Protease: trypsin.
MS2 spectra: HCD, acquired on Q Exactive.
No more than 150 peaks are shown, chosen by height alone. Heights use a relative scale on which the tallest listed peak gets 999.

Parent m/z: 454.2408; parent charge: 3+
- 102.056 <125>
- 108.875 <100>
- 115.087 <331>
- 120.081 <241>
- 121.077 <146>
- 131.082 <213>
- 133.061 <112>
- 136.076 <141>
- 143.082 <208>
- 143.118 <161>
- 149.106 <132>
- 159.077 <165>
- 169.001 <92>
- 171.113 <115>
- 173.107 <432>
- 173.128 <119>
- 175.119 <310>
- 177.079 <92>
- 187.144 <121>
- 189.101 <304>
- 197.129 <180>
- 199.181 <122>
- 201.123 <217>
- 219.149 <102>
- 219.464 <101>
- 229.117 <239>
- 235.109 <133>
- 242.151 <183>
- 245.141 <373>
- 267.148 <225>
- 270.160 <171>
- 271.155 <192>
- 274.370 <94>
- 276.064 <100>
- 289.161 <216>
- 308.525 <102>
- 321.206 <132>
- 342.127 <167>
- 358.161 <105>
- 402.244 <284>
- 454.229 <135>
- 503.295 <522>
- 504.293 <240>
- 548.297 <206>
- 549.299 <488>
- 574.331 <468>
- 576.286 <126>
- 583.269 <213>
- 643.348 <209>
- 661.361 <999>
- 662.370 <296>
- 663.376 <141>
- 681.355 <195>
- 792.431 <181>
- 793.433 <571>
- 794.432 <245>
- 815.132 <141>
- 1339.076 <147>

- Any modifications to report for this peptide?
  The answer is no.

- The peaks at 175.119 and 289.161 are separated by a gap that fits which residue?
  Gap 114.042: asparagine (N), residue mass 114.043.

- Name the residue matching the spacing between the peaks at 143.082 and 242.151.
  The separation is 99.069, consistent with valine (V) at residue mass 99.068.

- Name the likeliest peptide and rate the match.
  {"AAVEETVSATLNR": "99%"}

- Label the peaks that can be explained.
  661.36 y6, 503.30 y4, 574.33 y5, 115.09 a2, 175.12 y1, 662.37 y6 13C, 402.24 y3, 289.16 y2, 583.27 b6-H2O, 643.35 y6-H2O, 143.08 b2, 242.15 b3, 663.38 y6 13C2, 102.06 imm E, 358.16 internal-VEE

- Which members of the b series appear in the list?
  b2 and b3.